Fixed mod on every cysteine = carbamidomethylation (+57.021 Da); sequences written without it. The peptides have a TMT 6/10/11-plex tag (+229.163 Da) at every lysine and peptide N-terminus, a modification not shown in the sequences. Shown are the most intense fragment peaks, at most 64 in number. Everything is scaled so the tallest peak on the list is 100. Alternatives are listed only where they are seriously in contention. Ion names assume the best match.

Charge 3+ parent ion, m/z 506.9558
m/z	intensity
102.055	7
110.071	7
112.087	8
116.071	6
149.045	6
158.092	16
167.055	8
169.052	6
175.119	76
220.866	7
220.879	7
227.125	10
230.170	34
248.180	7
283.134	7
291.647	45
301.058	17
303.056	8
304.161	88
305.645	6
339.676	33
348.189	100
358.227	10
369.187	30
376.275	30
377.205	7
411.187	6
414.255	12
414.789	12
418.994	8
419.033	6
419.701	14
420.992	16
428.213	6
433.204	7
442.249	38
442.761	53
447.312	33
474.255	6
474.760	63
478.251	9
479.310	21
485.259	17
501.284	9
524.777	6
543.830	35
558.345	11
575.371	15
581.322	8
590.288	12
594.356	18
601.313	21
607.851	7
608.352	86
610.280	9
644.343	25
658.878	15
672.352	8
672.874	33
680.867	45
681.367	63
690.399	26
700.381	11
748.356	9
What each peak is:
imm(E) 102.06
imm(R-NH3) 112.09
y1-NH3 158.09
y1 175.12
intact tag 230.17
y2 304.16
b1 358.23
b3²⁺ 414.79
y3 433.20
b4²⁺ 479.31
p-NH3³⁺ 501.28
y6²⁺ 524.78
b5²⁺ 543.83
y7²⁺ 581.32
b6²⁺ 608.35
b7²⁺ 672.87
Peptide call: QIKEEEER
Confidence in the match: near certain, 99%
Modified residues: only the fixed ones
Chemical formula: C59[13C]8H113N15[15N]2O22
Calculated mass: 1517.8455 Da
Matched intensity: 33%
Backbone bonds with an ion: 7 of 7
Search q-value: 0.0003
Source protein: Small ribosomal subunit protein bS1 (DQK91_03295, A0A6P1ZKT8)
Taxon: Oceanidesulfovibrio marinus
Precursor neutral mass: 1517.846 Da

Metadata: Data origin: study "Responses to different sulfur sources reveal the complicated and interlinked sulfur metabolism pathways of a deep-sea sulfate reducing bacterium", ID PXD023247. Sample species: Oceanidesulfovibrio marinus. Sample conditions: run type: fraction series; strain: CS1; material: cells. Protein cleavage by trypsin. Run on Q Exactive Plus, fragmented with HCD.